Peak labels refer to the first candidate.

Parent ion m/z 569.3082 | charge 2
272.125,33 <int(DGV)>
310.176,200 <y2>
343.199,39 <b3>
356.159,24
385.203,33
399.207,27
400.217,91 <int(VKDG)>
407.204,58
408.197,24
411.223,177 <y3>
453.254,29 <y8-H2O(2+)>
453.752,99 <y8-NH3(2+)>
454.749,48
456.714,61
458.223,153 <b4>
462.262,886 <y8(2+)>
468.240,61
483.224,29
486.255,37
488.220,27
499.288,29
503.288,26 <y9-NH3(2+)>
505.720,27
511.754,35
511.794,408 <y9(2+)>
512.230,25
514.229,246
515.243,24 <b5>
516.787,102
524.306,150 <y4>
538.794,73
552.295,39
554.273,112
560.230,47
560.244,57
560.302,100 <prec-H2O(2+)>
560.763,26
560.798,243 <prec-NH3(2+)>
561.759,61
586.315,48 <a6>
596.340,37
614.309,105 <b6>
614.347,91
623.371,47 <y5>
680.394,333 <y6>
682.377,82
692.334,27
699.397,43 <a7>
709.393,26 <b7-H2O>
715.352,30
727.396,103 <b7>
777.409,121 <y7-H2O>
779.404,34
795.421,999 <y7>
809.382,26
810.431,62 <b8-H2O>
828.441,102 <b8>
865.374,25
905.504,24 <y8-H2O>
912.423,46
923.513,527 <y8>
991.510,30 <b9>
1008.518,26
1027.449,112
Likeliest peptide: DVKDGVITYK (confidence 99%)
Modifications: none
Precursor error: -5.2 ppm
Backbone bonds with an ion: 9 of 9
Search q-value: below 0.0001
Residues the ladder does not order: none

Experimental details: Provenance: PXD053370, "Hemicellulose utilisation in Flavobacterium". The sample was sourced from Flavobacterium sp. F52. Sample conditions: material: whole cells; medium: minimal A medium with glucose. The protease used was trypsin. Instrument for these spectra: Orbitrap Fusion.